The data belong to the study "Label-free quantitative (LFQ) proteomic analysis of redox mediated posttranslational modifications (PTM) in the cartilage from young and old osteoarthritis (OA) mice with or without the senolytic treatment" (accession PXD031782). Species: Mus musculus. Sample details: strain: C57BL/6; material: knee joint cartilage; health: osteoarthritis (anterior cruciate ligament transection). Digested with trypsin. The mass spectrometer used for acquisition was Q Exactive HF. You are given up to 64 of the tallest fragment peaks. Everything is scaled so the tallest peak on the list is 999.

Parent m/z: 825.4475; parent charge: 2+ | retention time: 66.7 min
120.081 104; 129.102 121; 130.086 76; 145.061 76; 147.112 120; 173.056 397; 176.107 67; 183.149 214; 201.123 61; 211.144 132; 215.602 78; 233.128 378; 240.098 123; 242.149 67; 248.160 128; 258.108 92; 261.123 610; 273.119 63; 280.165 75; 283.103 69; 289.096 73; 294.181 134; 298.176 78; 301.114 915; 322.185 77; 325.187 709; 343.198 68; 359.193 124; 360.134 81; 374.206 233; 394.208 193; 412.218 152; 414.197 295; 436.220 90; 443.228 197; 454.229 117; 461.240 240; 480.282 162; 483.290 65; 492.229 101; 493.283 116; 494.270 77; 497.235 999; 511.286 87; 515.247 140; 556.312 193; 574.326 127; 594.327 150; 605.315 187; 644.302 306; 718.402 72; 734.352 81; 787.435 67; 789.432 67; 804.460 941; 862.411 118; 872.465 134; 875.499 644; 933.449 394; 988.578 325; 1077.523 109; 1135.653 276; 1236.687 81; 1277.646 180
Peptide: [Carbamyl]-EQLTFLAPLNSVFK
Match probability: 90%
PTMs: carbamylation on the N-terminus
Formula: C77H120N18O22
Calculated mass: 1648.8825 Da
Precursor mass error: -1.2 ppm
Bonds covered: 11 of 13
Observed mass: 1648.880 Da
Order taken from the database: P8-L9, S11-V12
Interpreted peaks: 147.112 = y1, 294.181 = y2, 480.282 = y4, 594.327 = y5, 804.460 = y7, 875.499 = y8, 988.578 = y9, 1135.653 = y10, 1236.687 = y11, 173.056 = b1, 301.114 = b2, 414.197 = b3, 515.247 = b4, 129.102 = y1-H2O, 130.086 = y1-NH3, 787.435 = y7-NH3, 283.103 = b2-H2O, 497.235 = b4-H2O, 644.302 = b5-H2O, 145.061 = a1, 273.119 = a2, 183.149 = int. PL-CO, 211.144 = int. PL, 242.149 = int. QL, 325.187 = int. PLN, 343.198 = int. QLT, 412.218 = int. PLNS, 511.286 = int. PLNSV, 120.081 = immonium F